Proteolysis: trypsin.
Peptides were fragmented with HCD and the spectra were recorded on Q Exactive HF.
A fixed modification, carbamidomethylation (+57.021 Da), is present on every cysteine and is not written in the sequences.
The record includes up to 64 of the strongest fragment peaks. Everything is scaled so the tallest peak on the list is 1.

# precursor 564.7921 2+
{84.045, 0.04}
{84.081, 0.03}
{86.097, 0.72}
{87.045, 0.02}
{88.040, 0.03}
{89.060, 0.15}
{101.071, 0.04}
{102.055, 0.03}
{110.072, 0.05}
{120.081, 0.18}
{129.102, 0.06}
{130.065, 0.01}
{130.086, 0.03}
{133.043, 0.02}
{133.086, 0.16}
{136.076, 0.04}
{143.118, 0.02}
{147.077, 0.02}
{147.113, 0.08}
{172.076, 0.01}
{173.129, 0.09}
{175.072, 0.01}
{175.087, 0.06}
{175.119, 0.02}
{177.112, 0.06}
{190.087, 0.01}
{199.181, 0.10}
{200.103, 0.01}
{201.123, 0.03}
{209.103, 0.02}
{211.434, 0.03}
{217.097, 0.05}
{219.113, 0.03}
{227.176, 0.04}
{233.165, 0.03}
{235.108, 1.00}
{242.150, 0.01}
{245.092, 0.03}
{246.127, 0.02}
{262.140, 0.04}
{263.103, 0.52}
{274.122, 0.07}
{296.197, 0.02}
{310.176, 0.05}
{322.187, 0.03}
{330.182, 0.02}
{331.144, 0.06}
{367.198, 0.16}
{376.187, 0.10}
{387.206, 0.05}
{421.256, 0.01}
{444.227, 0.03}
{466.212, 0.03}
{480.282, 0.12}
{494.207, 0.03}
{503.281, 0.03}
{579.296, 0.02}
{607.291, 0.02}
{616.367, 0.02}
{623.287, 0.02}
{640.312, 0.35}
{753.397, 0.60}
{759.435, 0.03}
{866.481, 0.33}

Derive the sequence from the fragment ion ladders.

Neutral mass 1127.570 Da (precursor m/z 564.7921, 2+).

y series (read from the C-terminus; start 19.018, water plus a proton):
y1 147.113: +128.095 = K
y2 310.176: +163.063 = Y
y3 367.198: +57.022 = G
y4 480.282: +113.084 = L/I
y5 640.312: +160.030 = C(+57.02)
y6 753.397: +113.085 = L/I
y7 866.481: +113.084 = L/I
Taking the last y ion from MH+ leaves 262.10 = a gap that may be D + F, or M + M (this step gives no order)

Reading from the N-terminal end, the b series starts at a proton (1.007):
b2 263.103: +262.096 = a gap that may be D + F, or M + M (this step gives no order)
b3 376.187: +113.084 = L/I

These singly charged ions give only part of the sequence: [gap 262.096]LLCLGYK. L is written for L/I.

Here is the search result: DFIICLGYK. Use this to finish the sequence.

DF weighs 262.095, for the gap of 262.096.
The whole peptide comes to 1127.569 Da, against 1127.570 measured.

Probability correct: 99%
Marked peaks:
- 84.081: immonium K-17
- 86.097: immonium L/I
- 88.040: a(1)
- 120.081: immonium F
- 129.102: y(1)-18
- 130.086: y(1)-17
- 133.043: immonium C(cam)
- 136.076: immonium Y
- 147.113: y(1)
- 199.181: internal II-28
- 227.176: internal II
- 235.108: a(2)
- 245.092: b(2)-18
- 246.127: internal IC-28
- 263.103: b(2)
- 274.122: internal IC
- 310.176: y(2)
- 331.144: internal CLG
- 367.198: y(3)
- 376.187: b(3)
- 387.206: internal IIC
- 444.227: internal ICLG
- 480.282: y(4)
- 494.207: internal CLGY
- 623.287: y(5)-17
- 640.312: y(5)
- 753.397: y(6)
- 866.481: y(7)